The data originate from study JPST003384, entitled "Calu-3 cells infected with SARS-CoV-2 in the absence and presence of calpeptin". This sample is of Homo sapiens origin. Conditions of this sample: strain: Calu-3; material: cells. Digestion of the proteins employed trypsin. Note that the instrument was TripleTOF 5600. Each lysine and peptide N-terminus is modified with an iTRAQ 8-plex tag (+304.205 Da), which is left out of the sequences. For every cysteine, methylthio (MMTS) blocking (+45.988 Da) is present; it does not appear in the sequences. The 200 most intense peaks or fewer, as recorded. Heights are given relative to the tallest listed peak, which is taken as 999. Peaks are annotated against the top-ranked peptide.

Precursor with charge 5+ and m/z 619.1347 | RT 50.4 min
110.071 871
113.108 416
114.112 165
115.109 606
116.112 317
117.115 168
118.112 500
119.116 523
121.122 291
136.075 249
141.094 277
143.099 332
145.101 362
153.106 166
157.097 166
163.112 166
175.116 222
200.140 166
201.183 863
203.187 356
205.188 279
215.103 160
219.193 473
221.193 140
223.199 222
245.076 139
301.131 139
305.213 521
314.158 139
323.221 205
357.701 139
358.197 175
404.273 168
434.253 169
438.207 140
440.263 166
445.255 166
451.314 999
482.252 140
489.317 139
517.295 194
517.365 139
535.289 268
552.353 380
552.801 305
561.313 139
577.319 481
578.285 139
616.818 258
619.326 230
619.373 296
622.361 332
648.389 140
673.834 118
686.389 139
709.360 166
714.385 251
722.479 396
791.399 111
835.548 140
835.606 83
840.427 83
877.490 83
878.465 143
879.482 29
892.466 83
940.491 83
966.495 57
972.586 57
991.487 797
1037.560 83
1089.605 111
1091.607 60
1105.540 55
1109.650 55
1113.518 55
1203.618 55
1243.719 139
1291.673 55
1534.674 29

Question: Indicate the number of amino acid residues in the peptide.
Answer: 22 residues long.

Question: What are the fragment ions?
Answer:
y1 451.31
y2 552.35
y4 722.48
y5 835.55
y9³⁺ 434.25
b3 577.32
b4 714.39
b4²⁺ 357.70
b6 991.49
b7²⁺ 552.80
b8²⁺ 616.82
b9²⁺ 673.83
b10²⁺ 709.36
a4 686.39
immonium H 110.07
immonium Y 136.08
tag ion 305.21
reporter 113.11
reporter 114.11
reporter 115.11
reporter 116.11
reporter 117.12
reporter 118.11
reporter 119.12
reporter 121.12

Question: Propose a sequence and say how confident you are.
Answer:
* SNAHYNLQNAFNLAEQHLGLTK (99%)